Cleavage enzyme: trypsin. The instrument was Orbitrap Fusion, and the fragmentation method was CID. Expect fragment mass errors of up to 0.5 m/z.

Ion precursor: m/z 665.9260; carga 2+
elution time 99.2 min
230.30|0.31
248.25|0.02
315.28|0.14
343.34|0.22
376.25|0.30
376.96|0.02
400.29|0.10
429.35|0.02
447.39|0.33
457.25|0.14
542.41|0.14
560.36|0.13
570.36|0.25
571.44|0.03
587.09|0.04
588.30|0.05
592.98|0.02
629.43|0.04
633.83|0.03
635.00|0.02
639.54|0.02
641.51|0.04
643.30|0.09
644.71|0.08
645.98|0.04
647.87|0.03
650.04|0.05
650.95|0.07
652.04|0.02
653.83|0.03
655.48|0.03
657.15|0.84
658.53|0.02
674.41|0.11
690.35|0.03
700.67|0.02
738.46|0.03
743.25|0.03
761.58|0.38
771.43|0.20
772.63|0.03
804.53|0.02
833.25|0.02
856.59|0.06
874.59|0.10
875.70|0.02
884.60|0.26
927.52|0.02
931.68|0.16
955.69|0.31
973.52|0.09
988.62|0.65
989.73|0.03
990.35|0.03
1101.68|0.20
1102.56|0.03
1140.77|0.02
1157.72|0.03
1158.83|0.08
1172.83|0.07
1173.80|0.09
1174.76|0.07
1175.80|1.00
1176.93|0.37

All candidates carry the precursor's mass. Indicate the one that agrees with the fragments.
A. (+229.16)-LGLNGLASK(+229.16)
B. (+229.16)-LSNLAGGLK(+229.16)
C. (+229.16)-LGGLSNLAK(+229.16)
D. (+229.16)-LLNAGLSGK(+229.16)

Final answer: C, (+229.16)-LGGLSNLAK(+229.16).

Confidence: 99%
Identified fragments: [(315.28, "a1"), (343.34, "b1"), (376.25, "y1"), (400.29, "b2"), (447.39, "y2"), (457.25, "b3"), (542.41, "y3-H2O or a4"), (560.36, "y3"), (570.36, "b4"), (571.44, "b4 M+1"), (629.43, "a5"), (639.54, "b5-H2O"), (657.15, "precursor-H2O^2"), (674.41, "y4"), (761.58, "y5"), (771.43, "b6"), (874.59, "y6"), (875.70, "y6 M+1"), (884.60, "b7"), (931.68, "y7"), (955.69, "b8"), (988.62, "y8"), (989.73, "y8 M+1")]